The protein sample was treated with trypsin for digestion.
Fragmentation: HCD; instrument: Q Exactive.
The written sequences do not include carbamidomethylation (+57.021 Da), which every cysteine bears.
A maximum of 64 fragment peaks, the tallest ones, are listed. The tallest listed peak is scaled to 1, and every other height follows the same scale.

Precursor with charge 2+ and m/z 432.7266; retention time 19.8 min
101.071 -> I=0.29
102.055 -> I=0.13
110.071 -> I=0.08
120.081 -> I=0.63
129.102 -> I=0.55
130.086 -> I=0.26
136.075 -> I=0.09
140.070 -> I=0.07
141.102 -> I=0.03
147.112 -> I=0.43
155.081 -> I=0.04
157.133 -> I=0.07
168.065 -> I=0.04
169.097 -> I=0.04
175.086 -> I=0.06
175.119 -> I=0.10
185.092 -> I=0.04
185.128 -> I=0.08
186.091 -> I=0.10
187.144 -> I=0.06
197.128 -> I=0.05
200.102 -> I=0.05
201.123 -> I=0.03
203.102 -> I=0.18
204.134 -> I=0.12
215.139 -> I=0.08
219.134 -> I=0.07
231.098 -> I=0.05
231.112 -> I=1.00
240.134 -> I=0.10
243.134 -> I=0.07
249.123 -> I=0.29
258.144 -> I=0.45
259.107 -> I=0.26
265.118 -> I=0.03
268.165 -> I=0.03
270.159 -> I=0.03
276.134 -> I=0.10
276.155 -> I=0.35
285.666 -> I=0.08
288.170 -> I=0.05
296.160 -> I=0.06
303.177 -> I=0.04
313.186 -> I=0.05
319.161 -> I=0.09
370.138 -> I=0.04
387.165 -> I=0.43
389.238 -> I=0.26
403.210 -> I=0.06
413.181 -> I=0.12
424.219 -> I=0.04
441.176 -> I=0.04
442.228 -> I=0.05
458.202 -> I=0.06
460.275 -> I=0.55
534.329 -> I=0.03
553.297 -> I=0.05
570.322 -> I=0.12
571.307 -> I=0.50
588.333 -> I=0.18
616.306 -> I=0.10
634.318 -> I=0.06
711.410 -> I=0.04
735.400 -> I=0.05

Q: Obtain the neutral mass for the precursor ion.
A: The value is 863.439 Da, the product of (m/z − 1.00728) and 2.

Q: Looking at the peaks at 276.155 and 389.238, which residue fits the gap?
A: Observed 113.083, residue mass 113.084, matched to leucine or isoleucine (L/I).

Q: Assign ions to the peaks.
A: 147.11 [y1]; 276.16 [y2]; 389.24 [y3]; 460.28 [y4]; 588.33 [y5]; 735.40 [y6]; 129.10 [y1-H2O]; 130.09 [y1-NH3]; 258.14 [y2-H2O]; 570.32 [y5-H2O]; 571.31 [y5-NH3]; 285.67 [y5-H2O^2]; 259.11 [b2-H2O]; 387.17 [b3-H2O]; 458.20 [b4-H2O]; 102.06 [a1]; 249.12 [a2]; 157.13 [internal AL-CO]; 185.13 [internal AL]; 200.10 [internal QA]; 215.14 [internal LE-CO]; 243.13 [internal LE]; 276.13 [internal FQ]; 313.19 [internal QAL]; 442.23 [internal QALE]; 101.07 [imm Q]; 120.08 [imm F]

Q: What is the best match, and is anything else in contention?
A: {"EFQALEK": "confident, 99%"}

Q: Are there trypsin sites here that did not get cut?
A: No.